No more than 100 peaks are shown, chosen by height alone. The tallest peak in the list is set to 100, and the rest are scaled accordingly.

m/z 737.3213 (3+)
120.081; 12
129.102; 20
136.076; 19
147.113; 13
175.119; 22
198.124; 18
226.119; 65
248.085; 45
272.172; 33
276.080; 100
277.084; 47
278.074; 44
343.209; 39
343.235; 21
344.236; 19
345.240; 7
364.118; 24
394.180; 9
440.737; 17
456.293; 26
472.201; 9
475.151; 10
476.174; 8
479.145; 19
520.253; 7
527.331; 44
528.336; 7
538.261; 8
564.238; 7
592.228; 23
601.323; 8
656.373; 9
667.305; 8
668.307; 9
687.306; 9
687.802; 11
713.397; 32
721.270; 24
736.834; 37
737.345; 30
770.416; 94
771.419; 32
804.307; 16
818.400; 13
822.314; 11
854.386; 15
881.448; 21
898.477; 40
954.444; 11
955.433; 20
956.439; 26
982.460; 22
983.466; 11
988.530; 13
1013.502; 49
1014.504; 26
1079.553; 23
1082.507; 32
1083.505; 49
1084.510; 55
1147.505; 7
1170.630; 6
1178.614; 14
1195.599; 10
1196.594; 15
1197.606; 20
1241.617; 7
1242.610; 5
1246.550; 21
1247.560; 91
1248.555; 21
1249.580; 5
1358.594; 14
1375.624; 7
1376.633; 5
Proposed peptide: M[Oxidation]DTDLETM[Oxidation]DLDQGGEALAPR, probability 0.99
Precursor error: -4.3 ppm; Matched intensity: 36%; Bond coverage: 16 of 19; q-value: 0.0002; Order taken from the database: M1-T3, D9-L10
Identified fragments:
  175.119 y1
  272.172 y2
  343.209 y3
  364.118 b3
  440.737 y9-H2O^2
  456.293 y4
  472.201 int. DLDQ
  479.145 b4
  527.331 y5
  528.336 y5 M+1
  564.238 a5
  592.228 b5
  656.373 y6
  713.397 y7
  721.270 b6
  770.416 y8
  771.419 y8 M+1
  804.307 b7-H2O
  822.314 b7
  881.448 y9-NH3
  898.477 y9
  1013.502 y10
  1014.504 y10 M+1
  1241.617 y12

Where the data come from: Organism: Homo sapiens. Experimental condition: strain: MDA-MB-231; material: cell lysate; extract: RNA pull-down with biotinylated antisense probe, on-bead tryptic digest. For digestion, trypsin was used. The spectra come from Orbitrap Exploris 480, and fragmentation was by HCD.